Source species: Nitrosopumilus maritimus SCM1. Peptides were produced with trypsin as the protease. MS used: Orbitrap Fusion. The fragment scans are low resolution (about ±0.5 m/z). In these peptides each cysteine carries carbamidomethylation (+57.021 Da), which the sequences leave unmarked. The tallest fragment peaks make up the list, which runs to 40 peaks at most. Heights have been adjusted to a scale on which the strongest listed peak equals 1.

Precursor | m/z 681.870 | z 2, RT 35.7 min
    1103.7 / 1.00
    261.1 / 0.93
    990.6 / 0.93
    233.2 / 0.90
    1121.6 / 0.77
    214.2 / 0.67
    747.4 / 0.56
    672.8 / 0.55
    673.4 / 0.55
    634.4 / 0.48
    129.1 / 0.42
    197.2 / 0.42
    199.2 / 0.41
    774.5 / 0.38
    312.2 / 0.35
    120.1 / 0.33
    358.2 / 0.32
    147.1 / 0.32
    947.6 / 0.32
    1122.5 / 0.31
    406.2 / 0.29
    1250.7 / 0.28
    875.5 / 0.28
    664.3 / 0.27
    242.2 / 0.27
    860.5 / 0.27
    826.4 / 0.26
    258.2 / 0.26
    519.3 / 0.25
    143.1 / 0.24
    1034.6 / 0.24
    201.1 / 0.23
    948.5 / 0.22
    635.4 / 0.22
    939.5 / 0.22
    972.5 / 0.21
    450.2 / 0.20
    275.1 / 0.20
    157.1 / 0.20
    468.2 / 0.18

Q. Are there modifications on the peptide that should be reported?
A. Nope.

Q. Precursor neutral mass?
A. With 1.00728 as the proton mass, (m/z − 1.00728) × 2 = 1361.725 Da.

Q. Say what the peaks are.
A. 147.1: y1 +K | 275.1: y2 +Q | 406.2: y3 +M | 519.3: y4 +I | 634.4: y5 +D | 747.4: y6 +I | 860.5: y7 +L | 947.6: y8 +S | 1034.6: y9 +S | 1121.6: y10 +S | 242.2: b2 +QL | 129.1: y1-H2O | 258.2: y2-NH3 | 312.2: b3-NH3 | 826.4: b8-H2O | 939.5: b9-H2O | 214.2: a2 | 672.8: prec-H2O++ | 635.4: y5 M+1 | 948.5: y8 M+1 | 1122.5: y10 M+1

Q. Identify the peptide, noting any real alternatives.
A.
  QLSSSLIDIMQK (confidence 99%)

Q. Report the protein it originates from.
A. Uncharacterized protein (Nmar_0671, A9A478), residues 89 to 100.